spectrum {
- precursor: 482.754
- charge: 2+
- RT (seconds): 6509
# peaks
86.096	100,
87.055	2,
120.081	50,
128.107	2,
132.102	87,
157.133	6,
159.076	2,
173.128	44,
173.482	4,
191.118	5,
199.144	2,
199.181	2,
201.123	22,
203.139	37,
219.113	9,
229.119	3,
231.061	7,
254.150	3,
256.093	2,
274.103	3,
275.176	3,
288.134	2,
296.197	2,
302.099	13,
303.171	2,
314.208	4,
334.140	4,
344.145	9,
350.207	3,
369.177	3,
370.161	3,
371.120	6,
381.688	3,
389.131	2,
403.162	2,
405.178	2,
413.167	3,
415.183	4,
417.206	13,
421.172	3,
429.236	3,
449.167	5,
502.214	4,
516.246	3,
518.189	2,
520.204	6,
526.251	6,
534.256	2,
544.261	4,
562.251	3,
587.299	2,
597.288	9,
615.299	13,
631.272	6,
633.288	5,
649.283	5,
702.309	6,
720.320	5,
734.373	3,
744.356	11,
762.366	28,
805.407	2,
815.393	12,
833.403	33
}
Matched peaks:
y1 132.10
y2 203.14
y3 350.21
b2 201.12
b3 314.21
b4 429.24
b5 544.26
b6 615.30
b7 762.37
b8 833.40
y6-H2O 633.29
b3-H2O 296.20
b5-H2O 526.25
b6-H2O 597.29
b7-H2O 744.36
b8-H2O 815.39
a2 173.13
a6 587.30
a7 734.37
a8 805.41
int(AF-CO) 191.12
int(AF) 219.11
int(ID) 229.12
int(DD) 231.06
int(DDA) 302.10
int(DAF) 334.14
int(IDD) 344.15
int(DAFA) 405.18
int(IDDA) 415.18
int(DDAF) 449.17
imm(L/I) 86.10
imm(F) 120.08
Top candidate: SLIDDAFAL, moderate, 75%; or SLLDDAFAL, very weak, 25%

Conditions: This one is from Homo sapiens. Sample conditions: run type: fraction series; strain: SK-N-MC expressing HLA-A*02:01; material: cells; health: Ewing sarcoma; treatment: interferon gamma; dose: 100 IU/mL; time: 24 h; extract: HLA class I peptides (bb7.2 immunoprecipitation); fraction: 6. The experiment did not involve protease digestion of the sample. Instrument = Orbitrap Fusion; fragmentation = HCD.